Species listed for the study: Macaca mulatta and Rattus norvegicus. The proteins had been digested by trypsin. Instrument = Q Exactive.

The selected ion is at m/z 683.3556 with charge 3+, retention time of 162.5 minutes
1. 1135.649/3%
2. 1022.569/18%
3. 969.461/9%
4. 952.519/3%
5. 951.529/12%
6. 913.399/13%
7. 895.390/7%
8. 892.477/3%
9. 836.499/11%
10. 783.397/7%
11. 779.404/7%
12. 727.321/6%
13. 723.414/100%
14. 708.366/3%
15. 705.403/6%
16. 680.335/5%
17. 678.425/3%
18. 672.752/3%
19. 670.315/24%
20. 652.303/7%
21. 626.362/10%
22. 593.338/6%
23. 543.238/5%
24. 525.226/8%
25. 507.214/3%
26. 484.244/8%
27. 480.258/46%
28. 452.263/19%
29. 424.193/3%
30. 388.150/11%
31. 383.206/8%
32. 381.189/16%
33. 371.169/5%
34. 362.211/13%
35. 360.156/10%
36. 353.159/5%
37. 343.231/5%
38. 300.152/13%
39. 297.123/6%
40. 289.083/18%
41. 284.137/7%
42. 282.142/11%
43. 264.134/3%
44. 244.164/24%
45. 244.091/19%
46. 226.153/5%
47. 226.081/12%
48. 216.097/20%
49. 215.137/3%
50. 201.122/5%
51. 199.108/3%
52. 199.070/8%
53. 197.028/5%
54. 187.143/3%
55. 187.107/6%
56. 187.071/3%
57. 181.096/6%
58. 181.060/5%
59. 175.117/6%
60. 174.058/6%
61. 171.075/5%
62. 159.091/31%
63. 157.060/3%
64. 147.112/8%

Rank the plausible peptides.
NEPTTPSWLADIPPWVPK
Estimated confidence: near certain, 99%

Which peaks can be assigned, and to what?
147.112 (y1) | 159.091 (W immonium) | 181.096 (PT-H2O internal) | 187.071 (AD internal) | 199.108 (PT internal) | 216.097 (a2) | 226.081 (b2-H2O) | 226.153 (y2-H2O) | 244.091 (b2) | 244.164 (y2) | 282.142 (PTT-H2O internal) | 284.137 (PW internal) | 300.152 (PTT internal) | 343.231 (y3) | 353.159 (PSW-H2O internal) | 362.211 (y6²⁺) | 371.169 (PSW internal) | 381.189 (PPW internal) | 383.206 (PWV internal) | 480.258 (PPWV internal) | 525.226 (b5-H2O) | 543.238 (b5) | 626.362 (y5) | 670.315 (PTTPSW internal) | 723.414 (y6) | 727.321 (b7) | 836.499 (y7) | 895.390 (b8-H2O) | 913.399 (b8) | 951.529 (y8) | 1022.569 (y9) | 1135.649 (y10)

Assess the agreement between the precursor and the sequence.
m/z calculated: 683.3544. Resulting error: +1.7 ppm.

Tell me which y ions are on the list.
y1, y2, y3, y5, y6, y7, y8, y9 and y10.

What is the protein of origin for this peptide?
Microtubule associated protein 1A (MAP1A, F6VXP6, Macaca mulatta), residues 2018 to 2035 (shared; other genes: 1).

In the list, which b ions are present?
b2, b5, b7 and b8.